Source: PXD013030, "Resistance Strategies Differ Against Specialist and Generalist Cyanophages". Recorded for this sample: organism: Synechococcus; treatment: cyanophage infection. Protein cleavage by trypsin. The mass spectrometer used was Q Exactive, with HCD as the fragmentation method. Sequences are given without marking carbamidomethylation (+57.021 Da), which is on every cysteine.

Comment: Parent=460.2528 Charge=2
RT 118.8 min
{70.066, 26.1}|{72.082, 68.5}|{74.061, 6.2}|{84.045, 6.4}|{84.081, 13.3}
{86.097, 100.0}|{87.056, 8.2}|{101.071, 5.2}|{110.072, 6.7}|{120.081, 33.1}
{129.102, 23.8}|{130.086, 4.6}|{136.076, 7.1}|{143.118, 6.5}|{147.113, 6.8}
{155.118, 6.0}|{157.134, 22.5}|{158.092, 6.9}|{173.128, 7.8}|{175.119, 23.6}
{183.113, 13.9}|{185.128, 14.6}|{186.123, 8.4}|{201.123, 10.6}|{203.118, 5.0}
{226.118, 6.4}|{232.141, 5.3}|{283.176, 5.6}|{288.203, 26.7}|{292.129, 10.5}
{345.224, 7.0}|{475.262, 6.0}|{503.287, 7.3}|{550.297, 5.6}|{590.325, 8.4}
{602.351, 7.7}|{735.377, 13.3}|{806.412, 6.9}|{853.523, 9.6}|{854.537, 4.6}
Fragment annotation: 175.119 (y(1) +R); 288.203 (y(2) +L); 550.297 (y(4) +FD); 735.377 (y(6) +NA); 806.412 (y(7) +A); 185.128 (b(2) +LA); 158.092 (y(1)-17); 157.134 (a(2)); 86.097 (immonium L/I); 87.056 (immonium N); 120.081 (immonium F)
Sequence: LANAFDLR [confident]
PTMs: none
Elemental formula: C41H66N12O12
Calculated monoisotopic mass: 918.4923 Da
Mass error: -1.4 ppm
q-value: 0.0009